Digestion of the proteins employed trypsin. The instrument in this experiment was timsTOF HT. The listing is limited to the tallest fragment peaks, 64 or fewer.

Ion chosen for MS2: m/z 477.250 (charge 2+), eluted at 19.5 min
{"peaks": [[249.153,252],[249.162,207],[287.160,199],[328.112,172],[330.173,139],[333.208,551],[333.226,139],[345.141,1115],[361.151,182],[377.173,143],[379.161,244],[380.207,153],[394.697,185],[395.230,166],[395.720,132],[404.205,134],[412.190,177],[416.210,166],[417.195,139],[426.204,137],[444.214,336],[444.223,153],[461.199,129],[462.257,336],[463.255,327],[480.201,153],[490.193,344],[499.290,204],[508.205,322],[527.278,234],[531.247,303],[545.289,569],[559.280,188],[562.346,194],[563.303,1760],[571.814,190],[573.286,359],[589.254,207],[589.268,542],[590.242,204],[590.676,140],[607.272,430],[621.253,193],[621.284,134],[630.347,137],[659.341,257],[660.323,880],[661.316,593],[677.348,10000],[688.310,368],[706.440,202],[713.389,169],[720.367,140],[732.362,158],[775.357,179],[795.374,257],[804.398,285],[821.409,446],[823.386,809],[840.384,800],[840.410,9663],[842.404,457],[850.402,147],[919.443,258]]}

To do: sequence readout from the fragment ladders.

The precursor is at m/z 477.250, its charge is 2+, and its neutral mass is 952.485 Da.

Stepping through the y ions from the C-terminus, beginning from water plus a proton (19.018):
y 333.208: +314.190 = maybe K + W; order not shown
y 462.257: +129.049 = E
y 563.303: +101.046 = T
y 677.348: +114.045 = N
y 840.410: +163.062 = Y
Last y -> MH+ (whole peptide): 113.08 = L/I

b series (read from the N-terminus; start 1.007, a proton):
b 621.284: +620.277 = a gap (residues unknown)
b 720.367: +99.083 = V
From the last b ion to the whole peptide (MH+ - H2O): 215.12 = maybe K + S; order not shown

Partial sequence: LYNTEV(215.12 Da). I and L are not distinguished.

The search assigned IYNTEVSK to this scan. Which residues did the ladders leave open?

215.12: SK, 215.127 by calculation
The peptide's calculated mass is 952.487 Da.

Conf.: 99%
Assignments: y6+ 677.348, y7+ 840.410, y5+ 563.303, internal NTE 345.141, y6-NH3+ 660.323, y7-NH3+ 823.386, y5-H2O+ 545.289, y3+ 333.208, y4+ 462.257, internal YNTE 508.205, y6-H2O+ 659.341, internal YNT 379.161, a2+ 249.162, internal YNT-H2O 361.151, y7-NH3++ 412.190, b6+ 720.367, y6-H2O++ 330.173, internal TEVS 417.195, b5+ 621.284